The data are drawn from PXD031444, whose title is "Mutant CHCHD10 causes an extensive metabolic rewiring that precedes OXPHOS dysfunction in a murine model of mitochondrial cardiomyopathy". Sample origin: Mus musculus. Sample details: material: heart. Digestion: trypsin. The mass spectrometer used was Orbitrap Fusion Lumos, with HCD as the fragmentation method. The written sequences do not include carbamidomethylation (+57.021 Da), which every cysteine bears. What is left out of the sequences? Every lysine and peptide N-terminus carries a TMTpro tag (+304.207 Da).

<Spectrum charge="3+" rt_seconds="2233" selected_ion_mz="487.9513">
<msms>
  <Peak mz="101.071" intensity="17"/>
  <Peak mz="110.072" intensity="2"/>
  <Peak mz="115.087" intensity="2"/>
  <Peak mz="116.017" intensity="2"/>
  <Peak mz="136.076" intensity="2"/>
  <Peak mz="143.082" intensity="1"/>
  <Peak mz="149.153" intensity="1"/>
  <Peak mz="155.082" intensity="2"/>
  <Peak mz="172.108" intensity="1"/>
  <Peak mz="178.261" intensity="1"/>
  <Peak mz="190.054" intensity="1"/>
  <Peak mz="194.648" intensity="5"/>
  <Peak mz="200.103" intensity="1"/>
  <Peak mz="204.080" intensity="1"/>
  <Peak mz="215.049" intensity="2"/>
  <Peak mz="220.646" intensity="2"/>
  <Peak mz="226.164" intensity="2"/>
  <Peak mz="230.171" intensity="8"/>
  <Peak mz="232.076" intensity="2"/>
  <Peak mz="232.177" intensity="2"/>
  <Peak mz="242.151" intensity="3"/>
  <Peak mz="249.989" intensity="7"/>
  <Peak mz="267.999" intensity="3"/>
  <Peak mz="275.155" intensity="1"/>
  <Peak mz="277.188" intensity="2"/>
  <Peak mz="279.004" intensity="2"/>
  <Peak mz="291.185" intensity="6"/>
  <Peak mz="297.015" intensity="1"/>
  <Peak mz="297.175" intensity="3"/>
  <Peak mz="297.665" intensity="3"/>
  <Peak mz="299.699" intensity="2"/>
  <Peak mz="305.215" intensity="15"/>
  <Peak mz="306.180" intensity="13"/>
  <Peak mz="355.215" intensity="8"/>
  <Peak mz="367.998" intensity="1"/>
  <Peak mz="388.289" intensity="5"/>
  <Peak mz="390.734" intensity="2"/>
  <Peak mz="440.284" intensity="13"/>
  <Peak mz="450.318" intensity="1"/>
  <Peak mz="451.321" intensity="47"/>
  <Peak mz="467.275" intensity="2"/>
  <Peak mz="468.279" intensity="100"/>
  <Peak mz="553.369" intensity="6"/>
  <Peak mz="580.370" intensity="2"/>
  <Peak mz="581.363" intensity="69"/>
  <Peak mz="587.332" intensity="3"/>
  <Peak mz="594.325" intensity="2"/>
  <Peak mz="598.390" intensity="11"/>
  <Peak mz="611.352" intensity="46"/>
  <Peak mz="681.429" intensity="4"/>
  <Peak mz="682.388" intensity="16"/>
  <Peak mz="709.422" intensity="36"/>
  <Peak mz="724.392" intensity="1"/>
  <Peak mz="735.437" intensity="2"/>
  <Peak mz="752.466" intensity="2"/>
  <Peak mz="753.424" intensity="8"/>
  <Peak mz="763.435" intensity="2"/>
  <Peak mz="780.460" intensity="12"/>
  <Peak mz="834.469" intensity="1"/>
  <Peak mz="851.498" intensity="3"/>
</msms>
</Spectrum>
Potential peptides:
1. YIQAACK (prob. 99%)
Chemical formula: C53[13C]14H110N12[15N]4O17S | Precursor mass error: +1.0 ppm | Explained intensity: 82% | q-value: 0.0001 | Order not fixed by the main ion series: none
Assigned peaks: [(468.279, "b1"), (581.363, "b2"), (451.321, "y1"), (611.352, "y2"), (709.422, "b3"), (101.071, "imm Q"), (682.388, "y3"), (305.215, "whole tag"), (306.180, "y2²⁺"), (440.284, "a1"), (780.460, "b4"), (753.424, "y4"), (553.369, "a2"), (681.429, "a3"), (297.665, "y2-NH3²⁺"), (851.498, "b5"), (242.151, "internal IQ"), (763.435, "b4-NH3"), (115.087, "internal AA-CO"), (752.466, "a4"), (226.164, "y1²⁺"), (594.325, "y2-NH3"), (232.076, "internal AC"), (136.076, "imm Y"), (200.103, "internal QA"), (172.108, "internal QA-CO"), (204.080, "internal AC-CO"), (143.082, "internal AA"), (834.469, "b5-NH3")]